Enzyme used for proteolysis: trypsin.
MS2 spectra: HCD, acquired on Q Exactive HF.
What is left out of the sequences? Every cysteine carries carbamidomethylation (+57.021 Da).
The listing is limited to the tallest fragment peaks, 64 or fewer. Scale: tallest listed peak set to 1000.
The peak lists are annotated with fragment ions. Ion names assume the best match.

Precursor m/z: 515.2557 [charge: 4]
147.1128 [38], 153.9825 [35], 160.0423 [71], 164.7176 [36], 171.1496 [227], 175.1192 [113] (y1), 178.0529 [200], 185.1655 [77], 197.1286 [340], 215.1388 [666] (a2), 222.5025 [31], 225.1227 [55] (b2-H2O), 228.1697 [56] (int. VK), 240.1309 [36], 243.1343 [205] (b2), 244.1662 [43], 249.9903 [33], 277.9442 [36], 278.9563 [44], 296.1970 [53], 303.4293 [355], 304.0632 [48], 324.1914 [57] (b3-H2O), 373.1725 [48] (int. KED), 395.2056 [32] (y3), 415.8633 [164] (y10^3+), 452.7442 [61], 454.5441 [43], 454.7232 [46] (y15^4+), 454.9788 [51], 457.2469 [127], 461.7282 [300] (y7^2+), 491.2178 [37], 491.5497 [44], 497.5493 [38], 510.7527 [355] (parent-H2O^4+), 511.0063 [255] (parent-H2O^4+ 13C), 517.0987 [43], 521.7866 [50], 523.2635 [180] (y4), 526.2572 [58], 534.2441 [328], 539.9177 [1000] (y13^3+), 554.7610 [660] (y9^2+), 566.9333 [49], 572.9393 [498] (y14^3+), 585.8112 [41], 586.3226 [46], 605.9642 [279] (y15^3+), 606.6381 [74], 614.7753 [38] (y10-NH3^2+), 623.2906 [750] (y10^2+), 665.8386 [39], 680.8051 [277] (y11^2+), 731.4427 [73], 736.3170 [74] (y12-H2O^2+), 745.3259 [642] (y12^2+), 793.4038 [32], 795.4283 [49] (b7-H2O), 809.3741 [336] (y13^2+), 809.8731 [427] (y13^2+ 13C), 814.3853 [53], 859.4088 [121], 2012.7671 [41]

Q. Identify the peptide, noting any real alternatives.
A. ELVVKEDHGEQRDQYGR
P(correct): 99%
Also possible: nothing close